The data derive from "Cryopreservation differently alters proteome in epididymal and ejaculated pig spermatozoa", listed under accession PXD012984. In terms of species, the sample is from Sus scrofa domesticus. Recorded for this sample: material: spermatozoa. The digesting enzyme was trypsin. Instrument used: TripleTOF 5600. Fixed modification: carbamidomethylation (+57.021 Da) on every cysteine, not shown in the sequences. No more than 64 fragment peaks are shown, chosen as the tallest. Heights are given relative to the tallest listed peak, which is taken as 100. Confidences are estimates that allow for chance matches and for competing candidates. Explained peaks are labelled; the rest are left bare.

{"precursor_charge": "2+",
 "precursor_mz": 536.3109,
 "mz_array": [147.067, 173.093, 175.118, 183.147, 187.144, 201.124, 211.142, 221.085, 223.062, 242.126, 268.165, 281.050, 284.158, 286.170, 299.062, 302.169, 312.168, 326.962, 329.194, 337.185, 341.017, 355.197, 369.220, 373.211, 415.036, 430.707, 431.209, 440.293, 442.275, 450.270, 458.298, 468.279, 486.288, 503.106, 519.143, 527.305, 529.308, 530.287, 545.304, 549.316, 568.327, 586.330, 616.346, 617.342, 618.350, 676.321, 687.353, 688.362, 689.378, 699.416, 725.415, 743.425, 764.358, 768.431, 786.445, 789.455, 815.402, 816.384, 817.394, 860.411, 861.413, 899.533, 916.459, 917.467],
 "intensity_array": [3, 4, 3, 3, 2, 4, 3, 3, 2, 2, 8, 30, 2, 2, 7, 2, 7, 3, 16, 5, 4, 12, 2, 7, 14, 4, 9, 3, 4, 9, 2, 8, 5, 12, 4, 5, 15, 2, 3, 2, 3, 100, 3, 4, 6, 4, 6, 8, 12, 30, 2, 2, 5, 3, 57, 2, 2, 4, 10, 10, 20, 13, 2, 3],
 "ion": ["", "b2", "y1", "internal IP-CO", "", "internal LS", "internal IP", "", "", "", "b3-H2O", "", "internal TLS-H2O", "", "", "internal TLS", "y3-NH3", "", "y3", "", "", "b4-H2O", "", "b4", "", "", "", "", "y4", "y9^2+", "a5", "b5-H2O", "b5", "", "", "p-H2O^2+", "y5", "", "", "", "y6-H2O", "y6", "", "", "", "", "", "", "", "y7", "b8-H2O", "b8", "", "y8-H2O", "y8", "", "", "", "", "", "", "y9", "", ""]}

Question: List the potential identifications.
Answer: ATLSIGSIPGR
ID confidence: 0.99

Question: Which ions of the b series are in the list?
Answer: b2, b4, b5 and b8.

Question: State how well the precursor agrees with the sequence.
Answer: The computed m/z is 536.3115; the error is therefore -1.1 ppm.